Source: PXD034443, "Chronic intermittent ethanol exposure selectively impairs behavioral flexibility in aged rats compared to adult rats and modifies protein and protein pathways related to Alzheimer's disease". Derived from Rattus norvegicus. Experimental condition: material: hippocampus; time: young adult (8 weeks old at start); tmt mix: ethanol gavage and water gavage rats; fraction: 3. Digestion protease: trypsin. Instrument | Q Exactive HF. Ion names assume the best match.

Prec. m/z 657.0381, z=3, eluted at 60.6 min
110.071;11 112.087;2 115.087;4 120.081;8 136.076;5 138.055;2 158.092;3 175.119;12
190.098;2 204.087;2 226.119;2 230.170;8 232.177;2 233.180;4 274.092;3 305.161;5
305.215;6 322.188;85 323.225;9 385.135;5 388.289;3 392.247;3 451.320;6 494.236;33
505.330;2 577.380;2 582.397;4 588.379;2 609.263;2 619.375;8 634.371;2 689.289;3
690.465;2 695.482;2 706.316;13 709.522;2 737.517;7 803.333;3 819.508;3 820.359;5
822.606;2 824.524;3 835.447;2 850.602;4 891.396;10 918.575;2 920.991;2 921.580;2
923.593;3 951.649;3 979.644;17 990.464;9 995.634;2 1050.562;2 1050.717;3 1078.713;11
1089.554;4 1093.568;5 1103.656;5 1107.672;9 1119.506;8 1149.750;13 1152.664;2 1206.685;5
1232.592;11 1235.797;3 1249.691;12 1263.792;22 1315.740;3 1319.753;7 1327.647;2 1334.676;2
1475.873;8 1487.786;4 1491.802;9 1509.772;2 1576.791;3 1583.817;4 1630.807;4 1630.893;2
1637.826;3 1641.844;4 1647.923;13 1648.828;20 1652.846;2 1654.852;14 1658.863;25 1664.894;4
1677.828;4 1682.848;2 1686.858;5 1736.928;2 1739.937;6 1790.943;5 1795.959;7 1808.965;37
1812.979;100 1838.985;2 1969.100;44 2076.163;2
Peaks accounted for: 112.09 imm R-NH3, 120.08 imm F, 158.09 y1-NH3+, 175.12 y1+, 305.16 y2-NH3+, 305.22 whole tag, 322.19 y2+, 385.14 int PDGD, 494.24 y4+, 609.26 y5+, 689.29 y6-NH3+, 706.32 y6+, 709.52 a1+, 737.52 b1+, 803.33 y7-NH3+, 820.36 y7+, 822.61 a2+, 850.60 b2+, 891.40 y8+, 951.65 a3+, 979.64 b3+, 990.46 y9+, 1050.72 a4+, 1078.71 b4+, 1119.51 y10+, 1149.75 b5+, 1232.59 y11+, 1235.80 a6+, 1263.79 b6+, 1475.87 b8+, 1630.89 b10-NH3+, 1647.92 b10+, 1969.10 precursor+
Matches:
#1 (+304.21)-K(+304.21)IEVANPDGDFR [near certain]
Monoisotopic mass: 1968.0926 Da | Precursor error: -0.1 ppm | Intensity explained: 46% | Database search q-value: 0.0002 | From protein: Sortilin-related receptor (Sorl1, P0DSP1)